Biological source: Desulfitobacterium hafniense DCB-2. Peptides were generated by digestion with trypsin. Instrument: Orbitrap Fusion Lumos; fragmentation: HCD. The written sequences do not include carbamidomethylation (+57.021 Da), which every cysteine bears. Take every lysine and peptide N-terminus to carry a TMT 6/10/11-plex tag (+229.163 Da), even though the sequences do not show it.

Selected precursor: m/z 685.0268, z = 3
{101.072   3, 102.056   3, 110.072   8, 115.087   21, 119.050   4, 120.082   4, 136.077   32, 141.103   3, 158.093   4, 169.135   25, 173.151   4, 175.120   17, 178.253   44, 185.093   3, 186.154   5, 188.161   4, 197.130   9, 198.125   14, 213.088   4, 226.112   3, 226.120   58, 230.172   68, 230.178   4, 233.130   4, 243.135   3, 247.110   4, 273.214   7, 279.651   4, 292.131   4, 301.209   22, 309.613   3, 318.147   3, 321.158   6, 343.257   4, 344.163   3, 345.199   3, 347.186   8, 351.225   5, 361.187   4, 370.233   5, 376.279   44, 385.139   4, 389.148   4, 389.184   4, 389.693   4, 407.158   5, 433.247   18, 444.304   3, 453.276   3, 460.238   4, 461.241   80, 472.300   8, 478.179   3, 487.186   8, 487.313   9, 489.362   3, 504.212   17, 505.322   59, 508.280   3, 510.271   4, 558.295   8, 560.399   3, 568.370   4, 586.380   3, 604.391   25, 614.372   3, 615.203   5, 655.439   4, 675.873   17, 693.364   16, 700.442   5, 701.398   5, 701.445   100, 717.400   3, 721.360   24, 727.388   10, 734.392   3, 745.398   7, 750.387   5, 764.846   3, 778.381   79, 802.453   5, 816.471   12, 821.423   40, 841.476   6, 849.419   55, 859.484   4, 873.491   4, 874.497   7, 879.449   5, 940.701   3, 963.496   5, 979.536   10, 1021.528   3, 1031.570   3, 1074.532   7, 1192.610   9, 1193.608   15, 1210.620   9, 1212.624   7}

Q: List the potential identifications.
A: ACPYGAPQYDPVEK, probability 0.99

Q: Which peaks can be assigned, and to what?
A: 101.072 is immonium Q; 102.056 is immonium E; 136.077 is immonium Y; 169.135 is PV-CO internal; 185.093 is DP-CO internal; 197.130 is PV internal; 198.125 is PQ-CO internal; 213.088 is DP internal; 226.120 is PQ internal; 230.172 is whole tag; 273.214 is a1; 292.131 is QY internal; 301.209 is b1; 318.147 is PYG internal; 351.225 is y4++; 376.279 is y1; 389.184 is PQY internal; 407.158 is QYD internal; 433.247 is a2; 461.241 is b2; 478.179 is CPYG internal; 487.313 is y2-H2O; 504.212 is PQYD internal; 505.322 is y2; 558.295 is b3; 586.380 is y3-H2O; 604.391 is y3; 693.364 is a4; 701.445 is y4; 721.360 is b4; 750.387 is a5; 778.381 is b5; 816.471 is y5; 821.423 is a6; 849.419 is b6; 979.536 is y6; 1074.532 is b8

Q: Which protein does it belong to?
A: 4Fe-4S ferredoxin iron-sulfur binding domain protein (Dhaf_3470, B8FQ27), residues 98 to 111.

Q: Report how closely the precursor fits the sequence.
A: Using the theoretical m/z of 685.0203, one obtains an error of +9.4 ppm.

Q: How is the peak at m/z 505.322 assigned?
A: It is y2 at m/z 505.322: the last 2 residues (EK), charge 1+.